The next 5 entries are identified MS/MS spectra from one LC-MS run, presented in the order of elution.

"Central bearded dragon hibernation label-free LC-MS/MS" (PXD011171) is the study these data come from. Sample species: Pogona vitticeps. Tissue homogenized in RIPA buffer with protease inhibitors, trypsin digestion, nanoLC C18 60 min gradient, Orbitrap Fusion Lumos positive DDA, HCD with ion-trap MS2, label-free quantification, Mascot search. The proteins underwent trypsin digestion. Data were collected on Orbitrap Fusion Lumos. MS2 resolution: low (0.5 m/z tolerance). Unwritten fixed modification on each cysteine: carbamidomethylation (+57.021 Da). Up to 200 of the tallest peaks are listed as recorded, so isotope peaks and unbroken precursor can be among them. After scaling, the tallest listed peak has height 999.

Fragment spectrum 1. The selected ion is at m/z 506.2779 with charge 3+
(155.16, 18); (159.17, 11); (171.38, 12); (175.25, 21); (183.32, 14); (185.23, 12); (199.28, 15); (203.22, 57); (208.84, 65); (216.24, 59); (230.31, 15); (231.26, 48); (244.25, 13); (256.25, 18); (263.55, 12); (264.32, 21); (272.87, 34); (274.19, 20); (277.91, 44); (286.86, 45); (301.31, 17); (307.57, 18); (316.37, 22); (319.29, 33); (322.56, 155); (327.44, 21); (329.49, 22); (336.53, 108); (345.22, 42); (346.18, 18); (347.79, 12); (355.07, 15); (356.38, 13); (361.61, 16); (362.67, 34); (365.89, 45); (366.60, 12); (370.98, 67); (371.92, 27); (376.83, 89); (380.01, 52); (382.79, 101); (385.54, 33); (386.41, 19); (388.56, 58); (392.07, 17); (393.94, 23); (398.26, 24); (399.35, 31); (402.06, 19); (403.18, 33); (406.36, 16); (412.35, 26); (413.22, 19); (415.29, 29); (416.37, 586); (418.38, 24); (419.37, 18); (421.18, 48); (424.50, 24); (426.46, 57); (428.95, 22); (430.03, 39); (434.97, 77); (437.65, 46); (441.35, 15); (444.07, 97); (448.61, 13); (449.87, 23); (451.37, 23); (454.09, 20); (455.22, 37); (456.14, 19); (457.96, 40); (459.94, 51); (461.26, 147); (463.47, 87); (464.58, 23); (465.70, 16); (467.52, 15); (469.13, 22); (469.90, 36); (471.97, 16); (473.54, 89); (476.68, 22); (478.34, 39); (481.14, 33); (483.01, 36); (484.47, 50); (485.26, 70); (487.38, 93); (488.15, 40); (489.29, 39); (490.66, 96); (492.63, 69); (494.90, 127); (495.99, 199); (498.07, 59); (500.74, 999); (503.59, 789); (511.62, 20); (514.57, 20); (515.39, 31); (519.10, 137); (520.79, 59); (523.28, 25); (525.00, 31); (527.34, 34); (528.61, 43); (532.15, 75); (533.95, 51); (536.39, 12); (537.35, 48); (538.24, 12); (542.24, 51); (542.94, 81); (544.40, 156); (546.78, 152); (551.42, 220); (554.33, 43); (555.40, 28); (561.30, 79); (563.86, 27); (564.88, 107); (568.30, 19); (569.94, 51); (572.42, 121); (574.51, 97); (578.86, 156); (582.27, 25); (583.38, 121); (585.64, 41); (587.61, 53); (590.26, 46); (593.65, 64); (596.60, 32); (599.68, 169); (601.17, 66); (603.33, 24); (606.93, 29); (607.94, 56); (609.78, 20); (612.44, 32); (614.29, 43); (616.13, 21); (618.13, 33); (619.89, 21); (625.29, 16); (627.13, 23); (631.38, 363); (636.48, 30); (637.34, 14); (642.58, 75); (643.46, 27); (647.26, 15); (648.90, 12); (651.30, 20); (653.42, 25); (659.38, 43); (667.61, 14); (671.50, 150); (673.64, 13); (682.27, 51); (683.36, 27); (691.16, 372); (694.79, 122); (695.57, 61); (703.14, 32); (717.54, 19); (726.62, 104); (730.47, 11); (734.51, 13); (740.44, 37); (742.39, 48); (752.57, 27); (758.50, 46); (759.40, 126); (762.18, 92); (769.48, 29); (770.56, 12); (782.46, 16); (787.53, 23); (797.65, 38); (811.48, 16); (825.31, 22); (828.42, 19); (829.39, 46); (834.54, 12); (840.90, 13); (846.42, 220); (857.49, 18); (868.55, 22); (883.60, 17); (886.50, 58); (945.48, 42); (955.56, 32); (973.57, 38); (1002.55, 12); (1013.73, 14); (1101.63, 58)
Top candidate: SRTKVVSQSQPGSR - high, 99%
Precursor mass error: +0.1 ppm | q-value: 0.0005 | Observed mass: 1515.812 Da | Order taken from the database: S1-T3, K4-V5, G12-S13
What each peak is:
175.25	y1
216.24	a2
319.29	y3
336.53	b6++
345.22	b3
416.37	y4
444.07	b8++
473.54	y9++
487.38	b9++
500.74	precursor-H2O+++
544.40	y5 or a5
551.42	b10++
572.42	b5
631.38	y6
671.50	b6
758.50	b7
759.40	y7
846.42	y8
886.50	b8
973.57	b9
1101.63	b10

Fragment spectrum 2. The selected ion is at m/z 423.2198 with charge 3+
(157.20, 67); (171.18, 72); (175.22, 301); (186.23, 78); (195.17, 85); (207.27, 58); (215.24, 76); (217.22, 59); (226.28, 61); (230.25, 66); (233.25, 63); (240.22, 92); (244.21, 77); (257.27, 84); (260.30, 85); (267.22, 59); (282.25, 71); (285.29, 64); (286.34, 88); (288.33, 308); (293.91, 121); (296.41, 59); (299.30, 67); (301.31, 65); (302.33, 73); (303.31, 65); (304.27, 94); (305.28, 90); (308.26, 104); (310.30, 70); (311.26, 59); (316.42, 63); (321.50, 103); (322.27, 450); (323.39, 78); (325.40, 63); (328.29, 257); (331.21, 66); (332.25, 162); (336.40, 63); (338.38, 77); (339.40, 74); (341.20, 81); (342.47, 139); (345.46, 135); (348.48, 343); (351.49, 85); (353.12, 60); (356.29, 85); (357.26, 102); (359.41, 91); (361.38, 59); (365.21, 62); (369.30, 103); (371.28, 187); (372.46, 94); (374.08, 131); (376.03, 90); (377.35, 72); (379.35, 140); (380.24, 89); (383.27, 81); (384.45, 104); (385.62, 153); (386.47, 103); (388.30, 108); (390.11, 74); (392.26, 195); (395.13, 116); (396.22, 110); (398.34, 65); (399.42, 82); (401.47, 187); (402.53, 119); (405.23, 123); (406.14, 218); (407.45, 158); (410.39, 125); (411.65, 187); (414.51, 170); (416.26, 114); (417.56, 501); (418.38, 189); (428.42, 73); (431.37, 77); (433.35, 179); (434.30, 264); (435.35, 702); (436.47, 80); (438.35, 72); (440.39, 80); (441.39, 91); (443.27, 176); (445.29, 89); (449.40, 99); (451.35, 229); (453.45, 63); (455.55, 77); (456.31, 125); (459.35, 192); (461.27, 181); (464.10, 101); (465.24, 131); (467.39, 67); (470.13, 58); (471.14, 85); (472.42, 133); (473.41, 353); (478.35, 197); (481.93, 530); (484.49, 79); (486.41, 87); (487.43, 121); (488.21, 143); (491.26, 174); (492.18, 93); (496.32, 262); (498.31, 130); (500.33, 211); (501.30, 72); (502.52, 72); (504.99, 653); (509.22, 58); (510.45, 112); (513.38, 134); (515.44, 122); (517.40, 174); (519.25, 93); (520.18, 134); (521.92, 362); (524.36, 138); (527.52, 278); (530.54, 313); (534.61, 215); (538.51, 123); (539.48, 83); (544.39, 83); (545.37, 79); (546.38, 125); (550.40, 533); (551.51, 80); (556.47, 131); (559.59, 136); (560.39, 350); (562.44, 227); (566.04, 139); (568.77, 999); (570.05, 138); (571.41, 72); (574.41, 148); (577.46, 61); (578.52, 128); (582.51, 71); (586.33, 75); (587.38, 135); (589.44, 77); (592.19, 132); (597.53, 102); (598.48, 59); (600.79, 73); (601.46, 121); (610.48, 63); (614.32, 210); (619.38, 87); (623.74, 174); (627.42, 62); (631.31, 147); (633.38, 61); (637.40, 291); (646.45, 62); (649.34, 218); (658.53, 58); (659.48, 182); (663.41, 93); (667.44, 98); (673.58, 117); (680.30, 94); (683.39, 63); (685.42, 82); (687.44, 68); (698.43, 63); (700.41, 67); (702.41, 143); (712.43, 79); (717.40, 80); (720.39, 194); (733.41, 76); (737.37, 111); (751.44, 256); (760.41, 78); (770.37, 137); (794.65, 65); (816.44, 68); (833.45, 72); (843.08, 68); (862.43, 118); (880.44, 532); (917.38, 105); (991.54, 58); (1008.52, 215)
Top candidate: MKKENSDLFR - high, 99%
Precursor mass error: -1.2 ppm | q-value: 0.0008 | Observed mass: 1266.638 Da | Order taken from the database: none
What each peak is:
157.20	y1-H2O
175.22	y1
260.30	b2
304.27	y2-H2O
322.27	y2
371.28	b3-NH3
388.30	b3
435.35	y3
436.47	y3 M+1
500.33	b4-NH3
501.30	b4-NH3 M+1
504.99	y8++
517.40	b4
550.40	y4
551.51	y4 M+1
568.77	y9++
631.31	b5
637.40	y5
751.44	y6
833.45	b7
880.44	y7
1008.52	y8

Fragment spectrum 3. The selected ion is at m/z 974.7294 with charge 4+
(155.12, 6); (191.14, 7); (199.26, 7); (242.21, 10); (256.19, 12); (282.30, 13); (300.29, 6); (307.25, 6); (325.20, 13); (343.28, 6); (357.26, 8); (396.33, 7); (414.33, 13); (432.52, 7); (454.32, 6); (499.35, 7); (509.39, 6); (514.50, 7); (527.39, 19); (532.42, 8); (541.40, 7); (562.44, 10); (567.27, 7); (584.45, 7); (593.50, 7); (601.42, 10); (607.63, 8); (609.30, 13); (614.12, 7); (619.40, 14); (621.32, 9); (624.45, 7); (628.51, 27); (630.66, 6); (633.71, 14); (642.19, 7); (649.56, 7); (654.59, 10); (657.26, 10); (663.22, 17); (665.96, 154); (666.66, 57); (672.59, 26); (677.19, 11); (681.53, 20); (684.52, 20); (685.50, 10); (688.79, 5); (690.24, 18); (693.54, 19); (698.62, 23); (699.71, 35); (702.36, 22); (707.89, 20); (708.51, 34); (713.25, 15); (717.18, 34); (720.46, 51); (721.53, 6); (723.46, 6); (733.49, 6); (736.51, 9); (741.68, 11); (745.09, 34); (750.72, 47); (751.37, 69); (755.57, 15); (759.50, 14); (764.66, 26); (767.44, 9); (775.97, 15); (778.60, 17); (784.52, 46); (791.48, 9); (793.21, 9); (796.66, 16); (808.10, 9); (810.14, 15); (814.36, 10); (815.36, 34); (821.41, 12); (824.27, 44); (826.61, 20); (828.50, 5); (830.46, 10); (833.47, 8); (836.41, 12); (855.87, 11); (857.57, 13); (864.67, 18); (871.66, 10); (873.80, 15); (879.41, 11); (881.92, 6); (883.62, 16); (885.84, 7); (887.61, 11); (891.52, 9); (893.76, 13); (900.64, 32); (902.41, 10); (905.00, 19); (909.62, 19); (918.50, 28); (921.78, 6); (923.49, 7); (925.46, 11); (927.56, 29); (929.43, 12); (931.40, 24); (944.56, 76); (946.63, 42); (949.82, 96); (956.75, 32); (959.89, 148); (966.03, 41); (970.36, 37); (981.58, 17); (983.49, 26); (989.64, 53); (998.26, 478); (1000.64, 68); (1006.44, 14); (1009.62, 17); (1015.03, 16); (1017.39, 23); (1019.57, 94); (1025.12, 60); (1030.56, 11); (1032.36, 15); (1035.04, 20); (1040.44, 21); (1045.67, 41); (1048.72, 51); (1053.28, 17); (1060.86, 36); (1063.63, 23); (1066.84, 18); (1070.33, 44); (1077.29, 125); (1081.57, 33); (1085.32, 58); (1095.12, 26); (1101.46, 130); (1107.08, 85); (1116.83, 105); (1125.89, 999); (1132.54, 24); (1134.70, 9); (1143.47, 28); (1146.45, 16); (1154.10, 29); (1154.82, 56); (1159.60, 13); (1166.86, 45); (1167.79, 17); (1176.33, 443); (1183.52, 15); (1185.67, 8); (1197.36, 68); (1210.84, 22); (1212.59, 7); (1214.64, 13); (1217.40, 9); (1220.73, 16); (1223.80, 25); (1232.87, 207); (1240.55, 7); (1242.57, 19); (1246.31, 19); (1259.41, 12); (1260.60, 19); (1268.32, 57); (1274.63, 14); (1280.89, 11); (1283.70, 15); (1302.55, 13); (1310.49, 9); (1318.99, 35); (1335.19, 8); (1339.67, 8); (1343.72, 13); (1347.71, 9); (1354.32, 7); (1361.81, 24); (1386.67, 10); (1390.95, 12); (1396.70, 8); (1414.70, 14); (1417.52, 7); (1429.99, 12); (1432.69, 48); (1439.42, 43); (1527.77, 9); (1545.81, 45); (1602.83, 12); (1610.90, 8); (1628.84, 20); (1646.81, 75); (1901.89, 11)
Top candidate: TGKSGTSTPTTPGSTAITPGTPPSYSSRTPGTPGTPSYSR - fairly high, 90%
Precursor mass error: +0.3 ppm | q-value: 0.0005 | Observed mass: 3894.888 Da | Order taken from the database: T1-T8, P9-T10, P12-S14, G20-T21, P23-R40
What each peak is:
702.36	b8-H2O
720.46	b8
721.53	b8 M+1
918.50	b10
949.82	y18++
959.89	y29+++
998.26	y19++
1019.57	b11
1077.29	y21++
1101.46	y11-H2O
1125.89	y22++
1176.33	y23++
1232.87	y24++
1268.32	y25++
1318.99	y26++
1361.81	b15
1432.69	b16
1439.42	y29++
1545.81	b17
1628.84	b18-H2O
1646.81	b18

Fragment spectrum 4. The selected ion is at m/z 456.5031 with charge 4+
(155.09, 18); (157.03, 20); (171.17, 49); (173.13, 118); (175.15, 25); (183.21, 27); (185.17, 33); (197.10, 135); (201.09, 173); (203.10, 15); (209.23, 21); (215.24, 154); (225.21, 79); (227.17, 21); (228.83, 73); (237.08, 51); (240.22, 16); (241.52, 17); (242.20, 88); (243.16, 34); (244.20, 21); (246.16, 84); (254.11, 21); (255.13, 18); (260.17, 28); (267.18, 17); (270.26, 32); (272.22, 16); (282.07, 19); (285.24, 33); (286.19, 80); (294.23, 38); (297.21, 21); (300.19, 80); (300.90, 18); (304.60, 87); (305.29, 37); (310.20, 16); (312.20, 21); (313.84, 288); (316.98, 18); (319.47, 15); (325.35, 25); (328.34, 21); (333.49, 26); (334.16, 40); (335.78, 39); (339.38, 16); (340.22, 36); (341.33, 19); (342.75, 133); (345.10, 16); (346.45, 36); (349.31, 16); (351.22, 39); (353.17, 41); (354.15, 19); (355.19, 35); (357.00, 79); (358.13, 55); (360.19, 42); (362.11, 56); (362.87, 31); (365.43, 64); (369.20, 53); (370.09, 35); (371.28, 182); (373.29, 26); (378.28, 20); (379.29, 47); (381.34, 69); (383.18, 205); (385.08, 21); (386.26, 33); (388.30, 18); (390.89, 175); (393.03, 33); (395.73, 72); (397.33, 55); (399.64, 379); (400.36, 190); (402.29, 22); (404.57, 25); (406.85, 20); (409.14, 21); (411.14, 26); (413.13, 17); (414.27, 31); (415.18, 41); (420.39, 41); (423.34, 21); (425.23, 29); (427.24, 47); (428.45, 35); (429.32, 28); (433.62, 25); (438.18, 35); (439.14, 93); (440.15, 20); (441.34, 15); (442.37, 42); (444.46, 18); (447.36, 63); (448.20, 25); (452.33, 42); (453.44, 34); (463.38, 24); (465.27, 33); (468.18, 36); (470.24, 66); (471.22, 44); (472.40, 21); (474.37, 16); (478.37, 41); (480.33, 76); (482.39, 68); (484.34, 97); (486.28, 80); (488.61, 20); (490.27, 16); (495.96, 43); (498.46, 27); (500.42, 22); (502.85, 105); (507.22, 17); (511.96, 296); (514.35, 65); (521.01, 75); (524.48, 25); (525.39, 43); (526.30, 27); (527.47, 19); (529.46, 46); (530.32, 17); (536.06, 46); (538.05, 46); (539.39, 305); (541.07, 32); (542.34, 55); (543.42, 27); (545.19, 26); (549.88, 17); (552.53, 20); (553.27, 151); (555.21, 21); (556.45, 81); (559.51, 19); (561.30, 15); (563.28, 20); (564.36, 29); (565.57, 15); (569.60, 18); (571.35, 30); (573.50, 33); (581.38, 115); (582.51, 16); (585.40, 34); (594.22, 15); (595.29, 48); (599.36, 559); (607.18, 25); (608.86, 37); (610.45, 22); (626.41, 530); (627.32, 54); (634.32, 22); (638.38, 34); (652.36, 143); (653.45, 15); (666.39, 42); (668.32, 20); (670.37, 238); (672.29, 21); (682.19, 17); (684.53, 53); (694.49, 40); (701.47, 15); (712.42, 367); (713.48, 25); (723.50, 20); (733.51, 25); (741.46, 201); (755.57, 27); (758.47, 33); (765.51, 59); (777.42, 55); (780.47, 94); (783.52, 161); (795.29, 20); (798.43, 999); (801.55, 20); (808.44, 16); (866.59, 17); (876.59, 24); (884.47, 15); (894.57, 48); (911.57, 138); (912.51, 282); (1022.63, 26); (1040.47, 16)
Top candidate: LKEIDLAELGDSGVHVK - high, 99%
Precursor mass error: -0.2 ppm | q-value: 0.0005 | Observed mass: 1821.983 Da | Order taken from the database: L1-K2, V16-K17
What each peak is:
242.20	b2
246.16	y2
300.19	b5++
313.84	y6++
371.28	b3
383.18	y3
390.89	y8-H2O++
399.64	y8++
482.39	y4
484.34	b4
511.96	y10-H2O++
539.39	y5
556.45	y11++
581.38	b5-H2O
582.51	b5-H2O M+1
599.36	b5 or b11++
626.41	y6
627.32	y6 M+1
670.37	y13++
712.42	b6
713.48	b6 M+1
741.46	y7
780.47	b15-H2O++ or y8-H2O
783.52	b7
798.43	y8
911.57	y9
912.51	b8

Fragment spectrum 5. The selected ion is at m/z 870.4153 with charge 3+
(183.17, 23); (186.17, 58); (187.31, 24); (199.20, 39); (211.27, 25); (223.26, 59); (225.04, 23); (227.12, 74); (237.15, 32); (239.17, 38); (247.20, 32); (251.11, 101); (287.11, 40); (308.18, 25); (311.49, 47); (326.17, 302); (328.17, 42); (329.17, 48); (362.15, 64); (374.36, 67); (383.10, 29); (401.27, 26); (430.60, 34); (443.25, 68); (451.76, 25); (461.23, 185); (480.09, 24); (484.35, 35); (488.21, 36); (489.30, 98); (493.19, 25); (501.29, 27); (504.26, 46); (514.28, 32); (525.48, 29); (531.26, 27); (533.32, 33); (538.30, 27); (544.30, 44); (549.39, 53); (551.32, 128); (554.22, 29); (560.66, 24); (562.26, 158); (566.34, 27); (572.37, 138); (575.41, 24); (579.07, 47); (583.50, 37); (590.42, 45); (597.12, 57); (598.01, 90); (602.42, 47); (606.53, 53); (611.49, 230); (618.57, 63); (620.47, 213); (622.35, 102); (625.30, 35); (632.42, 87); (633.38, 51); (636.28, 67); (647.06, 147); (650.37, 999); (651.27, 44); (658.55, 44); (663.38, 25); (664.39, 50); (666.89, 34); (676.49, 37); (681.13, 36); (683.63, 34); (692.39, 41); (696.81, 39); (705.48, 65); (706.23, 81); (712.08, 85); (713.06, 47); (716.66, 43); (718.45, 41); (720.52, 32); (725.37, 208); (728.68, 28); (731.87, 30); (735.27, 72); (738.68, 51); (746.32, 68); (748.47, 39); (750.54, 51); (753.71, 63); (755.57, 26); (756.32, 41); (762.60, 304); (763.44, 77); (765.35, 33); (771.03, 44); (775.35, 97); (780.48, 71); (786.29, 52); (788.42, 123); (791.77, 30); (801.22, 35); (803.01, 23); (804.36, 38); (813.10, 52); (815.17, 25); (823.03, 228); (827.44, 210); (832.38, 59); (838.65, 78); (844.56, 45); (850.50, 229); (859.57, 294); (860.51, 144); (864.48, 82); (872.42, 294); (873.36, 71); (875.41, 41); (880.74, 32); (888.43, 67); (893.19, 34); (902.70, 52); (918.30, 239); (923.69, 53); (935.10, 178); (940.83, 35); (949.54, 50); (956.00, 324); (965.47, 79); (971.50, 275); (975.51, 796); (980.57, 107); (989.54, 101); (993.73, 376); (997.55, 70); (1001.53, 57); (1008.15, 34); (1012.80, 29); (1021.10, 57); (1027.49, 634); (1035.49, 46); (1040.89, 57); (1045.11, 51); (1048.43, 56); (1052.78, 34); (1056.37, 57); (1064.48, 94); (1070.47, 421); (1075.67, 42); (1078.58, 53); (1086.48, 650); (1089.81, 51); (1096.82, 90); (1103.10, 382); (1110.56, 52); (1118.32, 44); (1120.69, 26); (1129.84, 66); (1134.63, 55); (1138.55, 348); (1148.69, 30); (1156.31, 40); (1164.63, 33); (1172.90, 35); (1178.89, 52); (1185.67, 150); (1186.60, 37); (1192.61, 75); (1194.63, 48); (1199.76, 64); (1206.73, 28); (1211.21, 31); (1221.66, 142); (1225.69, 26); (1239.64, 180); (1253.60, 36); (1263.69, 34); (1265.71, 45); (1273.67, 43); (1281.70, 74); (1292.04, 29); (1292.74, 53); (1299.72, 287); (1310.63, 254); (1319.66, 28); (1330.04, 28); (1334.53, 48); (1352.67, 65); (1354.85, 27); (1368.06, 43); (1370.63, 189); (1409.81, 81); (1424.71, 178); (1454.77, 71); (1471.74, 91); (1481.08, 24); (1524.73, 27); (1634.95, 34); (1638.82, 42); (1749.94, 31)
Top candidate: HIGQDVPLDYTANVDVFYTHSFA - high, 99%
Precursor mass error: +0.3 ppm | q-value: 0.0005 | Observed mass: 2608.224 Da | Order taken from the database: H1-I2, Q4-D5, P7-L8, H20-S21, F22-A23
What each peak is:
237.15	y2
251.11	b2
308.18	b3
443.25	y4-H2O
461.23	y4
551.32	b5
562.26	y5
611.49	b11-H2O++
620.47	b11++
622.35	a6
632.42	b6-H2O
647.06	b12-H2O++
650.37	b6 or y11++
725.37	y6
762.60	b14++
864.48	precursor-H2O+++
872.42	y7
873.36	y7 M+1
875.41	y15++
971.50	y8
975.51	b9
980.57	y17++
1086.48	y9
1138.55	b10
1185.67	y10
1186.60	y10 M+1
1221.66	b11-H2O
1239.64	b11
1299.72	y11
1310.63	b12
1370.63	y12
1424.71	b13
1471.74	y13
1638.82	b15